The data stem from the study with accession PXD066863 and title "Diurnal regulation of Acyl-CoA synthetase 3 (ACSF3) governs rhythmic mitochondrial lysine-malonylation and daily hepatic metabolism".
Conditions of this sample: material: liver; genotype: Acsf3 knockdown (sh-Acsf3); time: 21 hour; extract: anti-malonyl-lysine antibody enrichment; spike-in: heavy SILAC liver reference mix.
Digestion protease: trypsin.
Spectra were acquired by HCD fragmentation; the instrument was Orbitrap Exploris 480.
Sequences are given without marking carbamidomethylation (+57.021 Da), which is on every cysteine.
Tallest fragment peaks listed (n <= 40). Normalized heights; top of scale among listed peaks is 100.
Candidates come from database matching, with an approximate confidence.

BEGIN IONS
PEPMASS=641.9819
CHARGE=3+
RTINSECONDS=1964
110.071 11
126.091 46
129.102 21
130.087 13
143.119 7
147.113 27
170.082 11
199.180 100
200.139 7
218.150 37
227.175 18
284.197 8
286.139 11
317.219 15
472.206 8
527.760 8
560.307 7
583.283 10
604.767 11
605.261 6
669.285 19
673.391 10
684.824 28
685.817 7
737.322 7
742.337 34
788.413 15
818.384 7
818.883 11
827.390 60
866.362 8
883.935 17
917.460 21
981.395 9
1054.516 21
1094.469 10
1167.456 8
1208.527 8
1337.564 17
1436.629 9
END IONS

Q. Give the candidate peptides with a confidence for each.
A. IIK[Malonyl]DGEQHEDLNEVAK - confident, 99%

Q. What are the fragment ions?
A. imm. H 110.071; y1-H2O+ 129.102; y1-NH3+ 130.087; y1+ 147.113; a2+ 199.180; y2-H2O+ 200.139; y2+ 218.150; b2+ 227.175; y3+ 317.219; internal-EDLN 472.206; y9++ 527.760; y5+ 560.307; y10-NH3++ 583.283; y6+ 673.391; y12++ 684.824; y13++ 742.337; y7+ 788.413; y8+ 917.460; y9+ 1054.516

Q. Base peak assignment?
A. m/z 199.180: a2+, the first 2 residues (II), charge 1+, minus CO.